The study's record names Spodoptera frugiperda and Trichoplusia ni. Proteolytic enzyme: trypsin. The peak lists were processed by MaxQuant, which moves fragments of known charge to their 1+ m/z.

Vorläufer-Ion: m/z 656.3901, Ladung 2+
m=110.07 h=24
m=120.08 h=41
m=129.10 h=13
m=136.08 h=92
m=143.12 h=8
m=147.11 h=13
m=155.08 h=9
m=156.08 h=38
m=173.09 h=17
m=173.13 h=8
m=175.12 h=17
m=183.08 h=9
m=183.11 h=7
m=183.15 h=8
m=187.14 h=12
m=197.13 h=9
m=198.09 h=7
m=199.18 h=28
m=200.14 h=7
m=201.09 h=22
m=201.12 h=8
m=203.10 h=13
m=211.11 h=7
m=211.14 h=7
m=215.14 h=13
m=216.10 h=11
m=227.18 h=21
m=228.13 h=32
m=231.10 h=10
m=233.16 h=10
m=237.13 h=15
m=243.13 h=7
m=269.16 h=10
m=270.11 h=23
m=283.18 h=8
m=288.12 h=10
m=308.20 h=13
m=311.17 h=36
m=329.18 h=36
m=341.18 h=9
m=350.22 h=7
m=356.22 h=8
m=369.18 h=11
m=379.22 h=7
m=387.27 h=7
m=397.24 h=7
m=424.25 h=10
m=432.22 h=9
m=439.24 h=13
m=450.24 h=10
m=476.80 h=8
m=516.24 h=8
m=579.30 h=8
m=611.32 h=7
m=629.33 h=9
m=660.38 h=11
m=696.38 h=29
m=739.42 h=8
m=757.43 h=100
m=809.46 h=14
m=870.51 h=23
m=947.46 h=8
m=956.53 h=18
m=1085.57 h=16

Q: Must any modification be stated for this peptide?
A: No modification to report.

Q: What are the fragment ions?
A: {"129.10": "y1-H2O", "147.11": "y1", "200.14": "a2", "201.12": "y2-NH3", "211.11": "b2-NH3", "228.13": "b2", "308.20": "int LPP", "311.17": "b3-H2O", "329.18": "b3", "424.25": "b4-H2O", "432.22": "y4-H2O", "439.24": "int PPIM", "450.24": "y4", "611.32": "int PPIMTA", "660.38": "y6", "739.42": "y7-H2O", "757.43": "y7", "870.51": "y8"}

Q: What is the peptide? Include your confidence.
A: INTILPPIMTAK (0.99)

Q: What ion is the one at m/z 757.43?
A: m/z 757.43 is due to y7, that is, the last 7 residues (PPIMTAK), charge 1+.

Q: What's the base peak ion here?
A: The signal at m/z 757.43 is annotated y7: the last 7 residues (PPIMTAK), charge 1+.

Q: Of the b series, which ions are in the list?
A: b2 and b3.

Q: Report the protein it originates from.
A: Uncharacterized protein LOC118277042 (LOC118277042, A0A9R0EQS6, Spodoptera frugiperda), residues 389 to 400.